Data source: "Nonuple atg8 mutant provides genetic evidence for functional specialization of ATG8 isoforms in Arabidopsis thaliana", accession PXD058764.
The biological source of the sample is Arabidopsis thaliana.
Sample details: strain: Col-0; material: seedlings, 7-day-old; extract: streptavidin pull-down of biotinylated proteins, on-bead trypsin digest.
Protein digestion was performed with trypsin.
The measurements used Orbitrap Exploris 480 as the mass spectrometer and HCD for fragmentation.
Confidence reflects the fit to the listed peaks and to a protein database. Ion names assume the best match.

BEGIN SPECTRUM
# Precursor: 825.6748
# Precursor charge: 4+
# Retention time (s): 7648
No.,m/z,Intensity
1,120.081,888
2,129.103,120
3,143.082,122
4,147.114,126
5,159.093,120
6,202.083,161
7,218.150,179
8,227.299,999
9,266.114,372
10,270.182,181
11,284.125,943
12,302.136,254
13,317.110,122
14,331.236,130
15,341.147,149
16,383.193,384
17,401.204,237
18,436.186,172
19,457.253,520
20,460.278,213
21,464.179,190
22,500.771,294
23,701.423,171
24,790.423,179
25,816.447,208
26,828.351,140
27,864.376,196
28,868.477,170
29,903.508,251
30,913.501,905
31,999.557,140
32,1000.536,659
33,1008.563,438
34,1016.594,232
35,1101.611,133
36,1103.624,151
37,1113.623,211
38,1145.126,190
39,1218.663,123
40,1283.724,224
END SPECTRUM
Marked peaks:
120.081  imm F
129.103  y1-H2O
147.114  y1
202.083  int(SN)
218.150  y2
284.125  b3-H2O
302.136  b3
317.110  int(DSN)
331.236  y3
341.147  int(PDQ)
383.193  b4-H2O
401.204  b4
457.253  y8²⁺
460.278  y4
464.179  int(DSNF)
500.771  y9²⁺
701.423  y6
816.447  y7
864.376  b8
913.501  y8
999.557  y19-H2O²⁺
1000.536  y9
1008.563  y19²⁺
1101.611  y21²⁺
1113.623  y10
1145.126  y22²⁺
1218.663  y23²⁺
1283.724  y12
Matches: {"(ac)-ASTVDSNFFSSVPALHSNLGLLSPDQIELAK": "99%"}
Molecular formula: C147H231N37O49
Theoretical neutral mass: 3298.6721 Da
Explained intensity: 73%
Backbone bonds with an ion: 16 of 30
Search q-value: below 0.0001